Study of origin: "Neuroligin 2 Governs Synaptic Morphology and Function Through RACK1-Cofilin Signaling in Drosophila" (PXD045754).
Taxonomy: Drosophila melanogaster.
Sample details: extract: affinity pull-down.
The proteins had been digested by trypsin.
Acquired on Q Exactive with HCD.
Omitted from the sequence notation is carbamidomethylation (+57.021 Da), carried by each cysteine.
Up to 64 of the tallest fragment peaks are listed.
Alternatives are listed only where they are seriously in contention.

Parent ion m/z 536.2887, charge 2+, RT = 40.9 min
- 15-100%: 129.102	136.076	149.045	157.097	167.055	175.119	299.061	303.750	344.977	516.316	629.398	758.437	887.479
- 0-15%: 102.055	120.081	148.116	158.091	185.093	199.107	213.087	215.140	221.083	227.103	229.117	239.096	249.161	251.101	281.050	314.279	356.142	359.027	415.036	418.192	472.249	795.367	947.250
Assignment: SPEEIEVLR
Posterior probability: 99%
PTMs: none
Calculated monoisotopic mass: 1070.5608 Da
Matched intensity: 28%
Bond coverage: 5 of 8
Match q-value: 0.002
Source protein: Xaa-Pro dipeptidase (Dip-C, Q9VG79)
Measured neutral mass: 1070.563 Da
What each peak is: 102.055: imm E, 157.097: a(2), 158.091: y(1)-NH3, 175.119: y(1), 185.093: b(2), 356.142: int PEE, 516.316: y(4), 629.398: y(5), 758.437: y(6), 887.479: y(7)